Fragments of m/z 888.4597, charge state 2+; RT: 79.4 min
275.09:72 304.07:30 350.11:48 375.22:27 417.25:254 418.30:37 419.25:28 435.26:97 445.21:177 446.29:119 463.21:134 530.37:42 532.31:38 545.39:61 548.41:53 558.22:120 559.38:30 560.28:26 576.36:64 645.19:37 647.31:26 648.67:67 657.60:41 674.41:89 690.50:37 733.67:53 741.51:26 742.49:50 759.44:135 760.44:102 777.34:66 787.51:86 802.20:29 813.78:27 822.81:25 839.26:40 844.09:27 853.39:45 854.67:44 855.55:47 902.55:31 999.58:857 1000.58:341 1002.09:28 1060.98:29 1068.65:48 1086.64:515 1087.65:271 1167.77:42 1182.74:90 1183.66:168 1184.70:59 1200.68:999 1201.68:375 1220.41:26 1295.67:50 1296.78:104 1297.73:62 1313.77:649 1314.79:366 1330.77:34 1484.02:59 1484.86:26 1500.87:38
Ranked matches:
- EYGIINSPDLEVAVEK, probability 99%
PTMs: none
Monoisotopic mass: 1774.8989 Da
Precursor error: +3.3 ppm
Bonds covered: 13 of 15
Protein: Uncharacterized protein (mhp487, Q600G8)
Residues: 279-294
Measured neutral mass: 1774.905 Da
Residues the ladder does not order: E1-Y2, E15-K16
Fragment assignments:
* 375.22 = y3
* 446.29 = y4
* 545.39 = y5
* 674.41 = y6
* 787.51 = y7
* 902.55 = y8
* 999.58 = y9
* 1086.64 = y10
* 1200.68 = y11
* 1313.77 = y12
* 742.49 = y14^2
* 350.11 = b3
* 463.21 = b4
* 576.36 = b5
* 690.50 = b6
* 777.34 = b7
* 1330.77 = b12
* 1500.87 = b14
* 1068.65 = y10-H2O
* 1182.74 = y11-H2O
* 1183.66 = y11-NH3
* 1295.67 = y12-H2O
* 1296.78 = y12-NH3
* 275.09 = b2-H2O
* 445.21 = b4-H2O
* 558.22 = b5-H2O
* 759.44 = b7-H2O
* 435.26 = a4
* 548.41 = a5
* 559.38 = b5-H2O M+1
* 1000.58 = y9 M+1
* 1087.65 = y10 M+1
* 1184.70 = y11-NH3 M+1
* 1201.68 = y11 M+1
* 1297.73 = y12-NH3 M+1
* 1314.79 = y12 M+1

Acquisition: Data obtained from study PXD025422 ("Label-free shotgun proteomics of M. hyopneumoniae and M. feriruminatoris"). Organisms in this study: Mesomycoplasma hyopneumoniae 232 and Mycoplasma feriruminatoris. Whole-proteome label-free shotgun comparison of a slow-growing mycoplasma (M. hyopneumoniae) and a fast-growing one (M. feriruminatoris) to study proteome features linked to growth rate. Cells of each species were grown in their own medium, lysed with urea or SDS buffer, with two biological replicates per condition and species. Conditions of this sample: strain: 232; material: cells; medium: Hayflick medium without glucose with 0.5% sodium pyruvate; time: 48 h growth. The proteins underwent trypsin digestion. Fragmentation was carried out by CID, with LTQ Orbitrap Velos as the instrument. The fragment scans are low resolution (about ±0.5 m/z).